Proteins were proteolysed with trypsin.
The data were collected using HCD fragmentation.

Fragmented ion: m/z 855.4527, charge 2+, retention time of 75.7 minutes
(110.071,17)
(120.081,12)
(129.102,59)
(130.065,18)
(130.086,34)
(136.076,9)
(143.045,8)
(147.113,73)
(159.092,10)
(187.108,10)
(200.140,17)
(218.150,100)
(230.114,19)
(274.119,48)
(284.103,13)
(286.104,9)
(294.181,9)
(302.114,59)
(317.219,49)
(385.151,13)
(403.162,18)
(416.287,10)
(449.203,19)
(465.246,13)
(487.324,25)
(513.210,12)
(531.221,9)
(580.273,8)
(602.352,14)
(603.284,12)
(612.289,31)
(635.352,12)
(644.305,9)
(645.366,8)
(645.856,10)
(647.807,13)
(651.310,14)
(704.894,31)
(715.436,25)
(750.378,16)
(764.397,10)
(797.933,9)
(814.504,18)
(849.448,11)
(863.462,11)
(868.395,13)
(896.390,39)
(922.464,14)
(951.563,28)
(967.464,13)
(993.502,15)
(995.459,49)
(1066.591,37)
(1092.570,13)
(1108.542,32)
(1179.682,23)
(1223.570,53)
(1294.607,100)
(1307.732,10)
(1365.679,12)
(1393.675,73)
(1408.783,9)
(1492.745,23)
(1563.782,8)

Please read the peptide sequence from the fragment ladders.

Charge 2+ and m/z 855.4527 put the neutral mass of the precursor at 1708.891 Da.

The y ladder begins at 19.018 (water plus a proton) and is read from the C-terminus:
y1 147.113: +128.095 = K
y2 218.150: +71.037 = A
y3 317.219: +99.069 = V
y4 416.287: +99.068 = V
y5 487.324: +71.037 = A
y6 602.352: +115.028 = D
y7 715.436: +113.084 = L/I
y8 814.504: +99.068 = V
y9 951.563: +137.059 = H
y10 1066.591: +115.028 = D
y11 1179.682: +113.091 = L/I
y12 1307.732: +128.050 = Q
y13 1408.783: +101.051 = T
What is left from the last y ion to MH+: 301.12 = a mass that would fit D + W

The b ions, taken from the N-terminus, build up from a proton (1.007):
b2 302.114: +301.107 = a mass that would fit D + W
b3 403.162: +101.048 = T
b4 531.221: +128.059 = Q
b5 644.305: +113.084 = L/I
b7 896.390: +252.085 = a mass that would fit D + H
b8 995.459: +99.069 = V
b9 1108.542: +113.083 = L/I
b10 1223.570: +115.028 = D
b11 1294.607: +71.037 = A
b12 1393.675: +99.068 = V
b13 1492.745: +99.070 = V
b14 1563.782: +71.037 = A
From the end of the b ladder to the whole peptide (MH+, less water): 128.11 = K

Partial sequence: (301.107 Da)TQLDHVLDAVVAK. L = Leu or Ile.

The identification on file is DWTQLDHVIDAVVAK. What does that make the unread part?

The gap of 301.107 is DW, calculated 301.106.
Its calculated mass is 1708.878 Da, and the precursor gives 1708.891.

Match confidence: strong, 90%
Peak assignments:
immonium H	110.071
y1-H2O	129.102
y1-NH3	130.086
y1	147.113
immonium W	159.092
y2-H2O	200.140
y2	218.150
internal TQ	230.114
a2	274.119
b2-H2O	284.103
b2	302.114
y3	317.219
b3-H2O	385.151
b3	403.162
y4	416.287
internal LDHV	465.246
y5	487.324
b4-H2O	513.210
b4	531.221
y6	602.352
b10-H2O++	603.284
b10++	612.289
b5	644.305
y12-H2O++	645.366
y12-NH3++	645.856
b11++	647.807
y13++	704.894
y7	715.436
y14++	797.933
y8	814.504
a7	868.395
b7	896.390
y9	951.563
a8	967.464
b8	995.459
y10	1066.591
b9	1108.542
y11	1179.682
b10	1223.570
b11	1294.607
y12	1307.732
a12	1365.679
b12	1393.675
y13	1408.783
b13	1492.745
b14	1563.782